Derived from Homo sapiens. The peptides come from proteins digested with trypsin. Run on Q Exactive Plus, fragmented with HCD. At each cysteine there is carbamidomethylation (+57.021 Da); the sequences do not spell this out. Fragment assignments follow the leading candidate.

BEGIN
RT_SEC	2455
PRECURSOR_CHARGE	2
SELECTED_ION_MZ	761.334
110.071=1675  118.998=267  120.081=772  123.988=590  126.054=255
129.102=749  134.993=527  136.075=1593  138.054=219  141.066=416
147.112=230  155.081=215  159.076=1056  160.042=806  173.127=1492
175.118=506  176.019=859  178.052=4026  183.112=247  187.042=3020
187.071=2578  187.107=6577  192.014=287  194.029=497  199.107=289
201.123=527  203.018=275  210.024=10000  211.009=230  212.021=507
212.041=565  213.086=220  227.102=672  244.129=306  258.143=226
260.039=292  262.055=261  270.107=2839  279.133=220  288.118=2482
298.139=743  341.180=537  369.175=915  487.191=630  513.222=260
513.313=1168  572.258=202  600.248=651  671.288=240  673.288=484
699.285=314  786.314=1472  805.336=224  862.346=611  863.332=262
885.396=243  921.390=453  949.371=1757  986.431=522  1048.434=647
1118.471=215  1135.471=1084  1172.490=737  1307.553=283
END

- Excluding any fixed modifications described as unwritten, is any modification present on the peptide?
  No.

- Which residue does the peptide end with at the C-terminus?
  Alanine, A.

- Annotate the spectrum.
  y2 +PA	187.107
y6	673.288
y10	1048.434
y11 +S	1135.471
b2 +GE	187.071
b3 +T	288.118
b10	986.431
b12 +GE	1172.490
b3-H2O	270.107
b4-H2O	369.175
b6-H2O	513.222
a2	159.076
int. VSG	244.129
int. HGEY	487.191
imm(H)	110.071
imm(F)	120.081
imm(Y)	136.075

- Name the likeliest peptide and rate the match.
  GETVSGGNFHGEYPA (99%)

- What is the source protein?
  Histidine ammonia-lyase (HAL, P42357), residues 436 to 450.

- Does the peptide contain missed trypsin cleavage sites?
  No missed sites.